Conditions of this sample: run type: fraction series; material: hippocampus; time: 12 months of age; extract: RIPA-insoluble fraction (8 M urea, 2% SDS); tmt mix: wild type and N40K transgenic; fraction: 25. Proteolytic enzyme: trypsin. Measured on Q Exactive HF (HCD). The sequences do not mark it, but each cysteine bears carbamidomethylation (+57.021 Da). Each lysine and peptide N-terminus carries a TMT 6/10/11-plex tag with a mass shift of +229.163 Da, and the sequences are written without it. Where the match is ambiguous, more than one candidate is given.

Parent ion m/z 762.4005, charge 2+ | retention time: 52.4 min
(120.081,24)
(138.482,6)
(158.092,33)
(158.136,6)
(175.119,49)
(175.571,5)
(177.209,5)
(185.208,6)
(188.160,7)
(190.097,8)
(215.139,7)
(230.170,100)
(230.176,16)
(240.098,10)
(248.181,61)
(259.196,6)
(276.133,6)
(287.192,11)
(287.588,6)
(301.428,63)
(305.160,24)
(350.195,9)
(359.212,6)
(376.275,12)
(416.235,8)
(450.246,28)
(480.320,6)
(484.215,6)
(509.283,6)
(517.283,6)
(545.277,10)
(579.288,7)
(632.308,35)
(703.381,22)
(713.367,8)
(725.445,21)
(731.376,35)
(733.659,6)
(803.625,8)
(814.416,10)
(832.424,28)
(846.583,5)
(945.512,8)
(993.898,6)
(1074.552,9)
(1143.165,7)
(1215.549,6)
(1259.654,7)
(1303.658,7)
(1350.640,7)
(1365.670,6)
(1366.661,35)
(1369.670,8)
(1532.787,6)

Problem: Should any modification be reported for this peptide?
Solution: Nope.

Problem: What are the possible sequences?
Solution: GEESVTLEQFR
Chance of being right: 0.99

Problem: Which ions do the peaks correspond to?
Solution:
120.081,imm. F
158.092,y1-NH3
175.119,y1
230.170,whole tag
259.196,a1
287.192,b1
305.160,y2-NH3
416.235,b2
450.246,y3
517.283,a3
545.277,b3
579.288,y4
632.308,b4
703.381,a5
713.367,b5-H2O
731.376,b5
814.416,b6-H2O
832.424,b6
945.512,b7
1074.552,b8

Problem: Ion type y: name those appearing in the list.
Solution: y1, y3 and y4.

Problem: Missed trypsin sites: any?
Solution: It has none.

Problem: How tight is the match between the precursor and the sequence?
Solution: From the calculated m/z, 762.3988, an error of +2.2 ppm follows.

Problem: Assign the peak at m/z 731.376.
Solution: The peak at m/z 731.376 is assigned to b5, which represents the first 5 residues (GEESV), charge 1+.